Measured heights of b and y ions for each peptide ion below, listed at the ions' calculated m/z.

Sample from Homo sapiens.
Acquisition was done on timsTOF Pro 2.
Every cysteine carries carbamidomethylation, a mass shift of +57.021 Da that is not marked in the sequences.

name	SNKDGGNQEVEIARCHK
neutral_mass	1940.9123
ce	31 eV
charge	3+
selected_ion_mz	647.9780
mass;Int.;Annotation
330.177;830;b3+
445.204;660;b4+
692.344;731;y11++
749.365;446;y13++
784.425;669;y6+
806.878;999;y14++
829.881;80;b15++
870.926;660;y15++
913.467;526;y7+
1012.536;392;y8+
1029.460;312;b10+
1158.502;812;b11+

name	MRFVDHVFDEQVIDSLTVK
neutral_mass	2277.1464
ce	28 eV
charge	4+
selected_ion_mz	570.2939
mass;Int.;Annotation
288.149;174;b2+
347.229;216;y3+
388.232;498;y7++
393.689;262;b6++
437.766;219;y8++
443.224;363;b7++
516.758;356;b8++
547.345;126;y5+
574.271;598;b9++
638.793;837;b10++
649.313;300;b5+
662.372;999;y6+
702.822;911;b11++
752.356;304;b12++
775.456;715;y7+
786.372;210;b6+
874.524;246;y8+
885.440;138;b7+
1032.508;196;b8+
1131.626;207;y10+

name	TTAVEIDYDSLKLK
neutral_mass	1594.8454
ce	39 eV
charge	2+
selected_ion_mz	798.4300
mass;Int.;Annotation
274.140;440;b3+
373.208;707;b4+
388.292;457;y3+
501.376;453;y4+
502.251;330;b5+
588.408;267;y5+
615.335;444;b6+
703.435;343;y6+
730.362;364;b7+
866.498;444;y7+
981.525;999;y8+
1008.452;241;b9+
1094.609;906;y9+
1095.484;237;b10+
1208.568;216;b11+
1223.652;377;y10+
1322.720;241;y11+
1336.663;390;b12+
1393.757;258;y12+
1494.805;250;y13+

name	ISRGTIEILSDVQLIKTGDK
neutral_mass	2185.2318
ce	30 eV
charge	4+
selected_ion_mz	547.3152
mass;Int.;Annotation
319.161;226;y3+
379.214;378;b7++
420.209;229;y4+
435.756;250;b8++
451.769;400;y8++
501.303;301;y9++
515.294;280;b5+
548.304;749;y5+
558.817;309;y10++
593.327;394;b11++
602.333;687;y11++
628.378;999;b6+
658.875;288;y12++
661.388;341;y6+
715.417;186;y13++
757.420;724;b7+
774.472;464;y7+
779.938;304;y14++
870.504;389;b8+
902.531;466;y8+
983.588;213;b9+
993.565;115;y18++
1001.599;226;y9+
1116.626;125;y10+
1185.647;136;b11+
1203.658;258;y11+
1429.826;32;y13+

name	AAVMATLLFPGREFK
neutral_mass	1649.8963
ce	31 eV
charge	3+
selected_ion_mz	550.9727
mass;Int.;Annotation
294.181;572;y2+
367.203;321;y6++
604.345;256;y10++
639.864;692;y11++
705.384;293;y12++
733.399;999;y6+
754.918;218;y13++
771.443;321;b8+
880.468;246;y7+
993.552;232;y8+
1106.636;288;y9+
1207.683;293;y10+

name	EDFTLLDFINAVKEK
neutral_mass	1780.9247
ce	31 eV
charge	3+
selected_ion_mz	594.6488
mass;Int.;Annotation
392.145;741;b3+
503.319;247;y4+
532.293;623;y9++
574.356;152;y5+
588.835;763;y10++
606.277;707;b5+
645.377;999;y11++
688.399;359;y6+
695.901;600;y12++
769.435;758;y13++
801.483;376;y7+
948.551;539;y8+
981.456;370;b8+
1063.578;578;y9+

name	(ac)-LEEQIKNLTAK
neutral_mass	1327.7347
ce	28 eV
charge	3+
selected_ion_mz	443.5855
mass;Int.;Annotation
218.150;470;y2+
319.198;639;y3+
432.282;409;y4+
449.237;999;b7++
458.285;278;y8++
505.779;289;b8++
556.303;353;b9++
655.330;229;b5+
897.468;143;b7+
1010.552;511;b8+
1111.599;274;b9+

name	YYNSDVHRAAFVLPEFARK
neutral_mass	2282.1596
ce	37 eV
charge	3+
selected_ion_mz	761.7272
mass;Int.;Annotation
327.134;132;b2+
374.211;266;y6++
430.753;260;y7++
441.177;100;b3+
518.236;119;b8++
521.319;270;y4+
589.273;234;b10++
589.340;94;y10++
643.236;170;b5+
650.362;187;y5+
662.807;296;b11++
702.909;317;y12++
712.341;999;b12++
742.304;172;b6+
747.415;439;y6+
768.883;403;b13++
771.439;277;y13++
817.410;98;b14++
820.973;132;y14++
860.499;104;y7+
878.486;58;y15++
879.363;126;b7+
881.931;190;b15++
922.002;249;y16++
955.465;19;b16++
959.567;85;y8+
979.024;628;y17++
1060.555;183;y18++
1069.034;147;b18++
1106.636;330;y9+
1536.759;138;b13+

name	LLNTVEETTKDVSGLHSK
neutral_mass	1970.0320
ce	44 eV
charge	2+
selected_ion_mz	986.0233
mass;Int.;Annotation
371.204;451;y3+
484.288;849;y4+
541.309;763;y5+
670.377;655;b6+
727.410;999;y7+
900.467;666;b8+
1172.627;730;y11+
1430.712;97;y13+
1430.737;398;b13+

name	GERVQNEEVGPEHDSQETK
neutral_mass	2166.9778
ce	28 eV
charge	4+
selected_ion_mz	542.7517
mass;Int.;Annotation
342.675;248;b6++
343.172;29;b3+
407.196;98;b7++
422.693;277;y7++
442.241;200;b4+
521.252;200;b9++
535.741;570;y9++
564.252;575;y10++
570.299;429;b5+
592.294;191;y5+
613.786;999;y11++
678.307;360;y12++
684.342;315;b6+
707.321;229;y6+
742.829;212;y13++
799.850;277;y14++
813.385;260;b7+
832.369;210;b15++
844.380;320;y7+
942.428;231;b8+
973.422;186;y8+
1070.475;253;y9+
1127.496;155;y10+
1226.565;124;y11+

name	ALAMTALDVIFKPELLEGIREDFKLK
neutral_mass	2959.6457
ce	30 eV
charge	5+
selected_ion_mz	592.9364
mass;Int.;Annotation
256.166;999;b3+
260.197;696;y2+
388.292;528;y3+
553.322;382;y9++
617.843;47;y10++
674.385;711;y11++
730.927;487;y12++
779.430;528;y6+
787.402;439;b8+
843.975;466;y14++
908.022;669;y15++
981.557;471;y16++
1038.099;256;y17++
1087.633;372;y18++
1201.688;445;y20++
1234.679;288;y10+

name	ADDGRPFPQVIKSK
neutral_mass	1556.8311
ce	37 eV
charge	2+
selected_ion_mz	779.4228
mass;Int.;Annotation
359.120;527;b4+
362.240;821;y3+
475.324;999;y4+
515.221;759;b5+
759.342;929;b7+
799.504;581;y7+
984.453;410;b9+
1043.625;194;y9+
1083.522;356;b10+
1196.606;891;b11+
1324.701;302;b12+

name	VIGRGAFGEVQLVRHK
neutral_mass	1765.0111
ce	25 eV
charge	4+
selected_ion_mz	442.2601
mass;Int.;Annotation
390.746;999;y6++
440.273;664;y3+
440.280;588;y7++
539.341;176;y4+
554.341;335;b6+
606.846;905;y10++
642.365;288;y11++
652.425;429;y5+
780.484;482;y6+
879.552;470;y7+
887.473;858;b9+

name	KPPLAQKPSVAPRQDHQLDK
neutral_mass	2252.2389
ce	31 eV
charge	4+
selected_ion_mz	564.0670
mass;Int.;Annotation
375.224;965;y3+
503.282;741;y4+
507.329;374;b5+
604.313;999;y10++
635.388;748;b6+
640.341;428;y5+
653.847;639;y11++
697.363;700;y12++
745.889;734;y13++
763.482;557;b7+
809.937;836;y14++
909.484;809;y16++
1046.636;299;b10+